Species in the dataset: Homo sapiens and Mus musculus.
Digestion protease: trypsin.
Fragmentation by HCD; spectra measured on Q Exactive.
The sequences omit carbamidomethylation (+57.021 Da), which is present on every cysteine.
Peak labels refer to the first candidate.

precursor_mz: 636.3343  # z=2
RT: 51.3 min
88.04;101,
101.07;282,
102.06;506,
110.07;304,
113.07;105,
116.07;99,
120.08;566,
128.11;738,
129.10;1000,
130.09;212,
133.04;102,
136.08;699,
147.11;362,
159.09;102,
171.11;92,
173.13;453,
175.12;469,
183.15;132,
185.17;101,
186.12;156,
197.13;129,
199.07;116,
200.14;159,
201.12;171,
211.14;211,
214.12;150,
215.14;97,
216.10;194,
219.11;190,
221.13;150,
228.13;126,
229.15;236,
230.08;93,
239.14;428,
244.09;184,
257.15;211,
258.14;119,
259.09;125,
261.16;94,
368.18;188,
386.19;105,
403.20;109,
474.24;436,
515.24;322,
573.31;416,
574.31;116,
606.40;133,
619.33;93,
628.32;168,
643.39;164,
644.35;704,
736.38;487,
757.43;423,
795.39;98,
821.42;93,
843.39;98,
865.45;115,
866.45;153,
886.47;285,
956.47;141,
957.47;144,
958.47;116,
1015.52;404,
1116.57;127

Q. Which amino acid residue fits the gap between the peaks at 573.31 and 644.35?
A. Gap: 71.04 | Match: alanine (A) | Residue mass: 71.04

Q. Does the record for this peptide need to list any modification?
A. Yes, the peptide bears acetylation on the N-terminus.

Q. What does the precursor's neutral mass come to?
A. Result 1270.654 Da; calc: (m/z − 1.00728) × 2.

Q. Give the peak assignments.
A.
175.12: y1
403.20: y3
474.24: y4
573.31: y5
644.35: y6
757.43: y7
886.47: y8
1015.52: y9
1116.57: y10
257.15: b2
386.19: b3
515.24: b4
628.32: b5
239.14: b2-H2O
368.18: b3-H2O
128.11: a1
229.15: a2
102.06: E immonium

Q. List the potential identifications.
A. [+42.0106]-LTEELAVANNR
Reliability: 0.85
Next best: nothing close

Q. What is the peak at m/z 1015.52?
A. What appears at m/z 1015.52 is y9, namely the last 9 residues (EELAVANNR), charge 1+.